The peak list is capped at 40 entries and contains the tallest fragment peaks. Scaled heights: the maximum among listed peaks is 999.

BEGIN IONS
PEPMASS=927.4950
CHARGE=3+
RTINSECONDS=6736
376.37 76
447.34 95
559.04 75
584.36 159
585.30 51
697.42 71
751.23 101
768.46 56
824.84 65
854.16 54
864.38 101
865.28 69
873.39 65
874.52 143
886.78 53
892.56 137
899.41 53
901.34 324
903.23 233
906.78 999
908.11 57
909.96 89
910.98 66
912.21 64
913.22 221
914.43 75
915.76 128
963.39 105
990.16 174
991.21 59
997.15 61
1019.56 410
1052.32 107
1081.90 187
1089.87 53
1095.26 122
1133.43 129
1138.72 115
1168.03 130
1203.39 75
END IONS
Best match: [TMT6plex]-ASEAYLVGLFEDTNLC[Carbamidomethyl]AIHAK[TMT6plex] [fairly high]
Modified residues: a TMT 6/10/11-plex tag on the N-terminus, carbamidomethylation on C16 and a TMT 6/10/11-plex tag on K21 | Molecular formula: C119[13C]8H200N28[15N]2O37S | Precursor mass error: +0.4 ppm | Intensity explained: 21% | Cleavages seen: 7 of 20 | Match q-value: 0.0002 | Precursor neutral mass: 2779.463 Da | Specificity: one end was not made by the enzyme | Order taken from the database: A1-L6, G8-L9, F10-C16, A20-K21
Annotation: y2 +AK[TMT6plex] at 447.34, y3 +H at 584.36, y4 +I at 697.42, y5 +A at 768.46, y14^2 at 909.96, b6 at 864.38, b7 +V at 963.39, b9 +GL at 1133.43, b19^2 at 1168.03, b5 or y11^2 at 751.23, y3 M+1 at 585.30, b6 M+1 at 865.28

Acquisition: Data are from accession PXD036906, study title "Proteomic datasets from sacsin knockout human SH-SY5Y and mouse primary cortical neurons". Sampled organism(s): Mus musculus. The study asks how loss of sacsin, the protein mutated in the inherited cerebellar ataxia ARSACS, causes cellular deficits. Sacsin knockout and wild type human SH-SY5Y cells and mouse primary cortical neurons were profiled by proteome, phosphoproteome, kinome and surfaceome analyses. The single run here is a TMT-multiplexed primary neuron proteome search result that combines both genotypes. Digestion: trypsin. Fragmentation was done with CID. The fragment scans are low resolution (about ±0.5 m/z).